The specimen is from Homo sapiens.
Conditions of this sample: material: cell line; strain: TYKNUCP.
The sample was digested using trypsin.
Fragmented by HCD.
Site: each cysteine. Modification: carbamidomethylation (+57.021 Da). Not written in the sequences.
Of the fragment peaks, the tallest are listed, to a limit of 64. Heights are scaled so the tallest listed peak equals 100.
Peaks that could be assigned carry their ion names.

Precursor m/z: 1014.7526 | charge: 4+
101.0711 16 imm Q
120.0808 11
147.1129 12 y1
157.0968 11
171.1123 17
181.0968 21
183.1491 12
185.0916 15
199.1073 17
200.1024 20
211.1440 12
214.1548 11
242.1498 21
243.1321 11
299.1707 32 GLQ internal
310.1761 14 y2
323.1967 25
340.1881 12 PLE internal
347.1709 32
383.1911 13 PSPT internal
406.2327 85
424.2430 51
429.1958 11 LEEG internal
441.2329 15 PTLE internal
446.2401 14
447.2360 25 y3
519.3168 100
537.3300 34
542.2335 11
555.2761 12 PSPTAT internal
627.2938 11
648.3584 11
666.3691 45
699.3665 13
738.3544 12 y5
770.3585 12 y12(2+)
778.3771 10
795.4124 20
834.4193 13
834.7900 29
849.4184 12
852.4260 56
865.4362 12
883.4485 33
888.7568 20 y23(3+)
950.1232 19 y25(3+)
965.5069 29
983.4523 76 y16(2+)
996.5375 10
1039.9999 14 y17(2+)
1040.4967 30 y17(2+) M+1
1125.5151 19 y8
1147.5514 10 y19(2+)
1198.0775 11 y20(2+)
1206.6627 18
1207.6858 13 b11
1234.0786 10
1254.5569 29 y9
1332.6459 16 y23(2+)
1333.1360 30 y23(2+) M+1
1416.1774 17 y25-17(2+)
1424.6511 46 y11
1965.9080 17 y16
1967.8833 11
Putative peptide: IIPTLEEGLQLPSPTATSQLPLESDAVECLNYQHYK isolated at M+1
Assignment confidence: possible, 50%
Close rivals: IIPTLEEGLQLPSPTATSQ[+0.9840]LPLESDAVECLNYQHYK [unlikely, 25%]; IIPTLEEGLQ[+0.9840]LPSPTATSQLPLESDAVECLNYQHYK [unlikely, 10%]